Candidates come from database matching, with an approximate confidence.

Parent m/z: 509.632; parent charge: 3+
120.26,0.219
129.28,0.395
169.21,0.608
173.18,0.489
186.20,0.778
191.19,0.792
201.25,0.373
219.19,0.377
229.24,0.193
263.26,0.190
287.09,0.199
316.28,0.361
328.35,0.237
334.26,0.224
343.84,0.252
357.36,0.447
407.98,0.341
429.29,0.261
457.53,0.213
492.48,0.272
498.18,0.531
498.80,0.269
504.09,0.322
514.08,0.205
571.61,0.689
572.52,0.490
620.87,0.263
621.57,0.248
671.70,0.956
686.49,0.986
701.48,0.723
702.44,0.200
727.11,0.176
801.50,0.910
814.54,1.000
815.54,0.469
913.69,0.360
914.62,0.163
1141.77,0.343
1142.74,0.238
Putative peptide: GQTVDLVLESKPLK
Certainty: 99%
Next best: none
Chemical formula: C68H119N17O22
Calculated mass: 1525.8716 Da
Intensity explained: 56%
Bond coverage: 9 of 13
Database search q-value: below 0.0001
Ion assignments:
120.26,0.219 unassigned
129.28,0.395 y1-H2O
169.21,0.608 b2-NH3
173.18,0.489 unassigned
186.20,0.778 b2
191.19,0.792 unassigned
201.25,0.373 unassigned
219.19,0.377 unassigned
229.24,0.193 unassigned
263.26,0.190 unassigned
287.09,0.199 b3 or y5 2+
316.28,0.361 unassigned
328.35,0.237 unassigned
334.26,0.224 unassigned
343.84,0.252 unassigned
357.36,0.447 y3
407.98,0.341 y7 2+
429.29,0.261 unassigned
457.53,0.213 y8 2+
492.48,0.272 unassigned
498.18,0.531 unassigned
498.80,0.269 unassigned
504.09,0.322 precursor-H2O 3+
514.08,0.205 y9 2+
571.61,0.689 y10 2+
572.52,0.490 y5
620.87,0.263 y11 2+
621.57,0.248 unassigned
671.70,0.956 y12 2+
686.49,0.986 unassigned
701.48,0.723 y6
702.44,0.200 y6 M+1
727.11,0.176 unassigned
801.50,0.910 unassigned
814.54,1.000 y7
815.54,0.469 y7 M+1
913.69,0.360 y8
914.62,0.163 y8 M+1
1141.77,0.343 y10
1142.74,0.238 y10 M+1

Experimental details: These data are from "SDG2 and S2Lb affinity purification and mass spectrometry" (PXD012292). The origin of the sample is Arabidopsis thaliana. Sample details: material: seedlings; time: 10 days old. Enzyme used for proteolysis: trypsin. Instrument of acquisition: Orbitrap Fusion. Fragment m/z values are accurate only to about 0.5.